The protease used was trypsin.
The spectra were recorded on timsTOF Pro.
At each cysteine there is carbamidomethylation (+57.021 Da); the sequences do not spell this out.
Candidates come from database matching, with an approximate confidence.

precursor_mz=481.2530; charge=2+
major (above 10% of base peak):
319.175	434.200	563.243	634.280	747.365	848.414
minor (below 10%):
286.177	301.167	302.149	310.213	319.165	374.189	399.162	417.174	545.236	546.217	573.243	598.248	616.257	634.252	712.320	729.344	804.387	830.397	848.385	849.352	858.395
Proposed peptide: LTLAEDGSR
ID confidence: very strong
Modified residues: none
Error: +4.0 ppm
Explained intensity: 88%
Ion assignments: y6 at 634.28, y7 at 747.37, y8 at 848.41, y5 at 563.24, y3 at 319.18, y4 at 434.20, y8-H2O at 830.40, y5-H2O at 545.24, y4-NH3 at 417.17, y3-NH3 at 302.15, b3-H2O at 310.21, y5-NH3 at 546.22, int. TLA at 286.18, y7++ at 374.19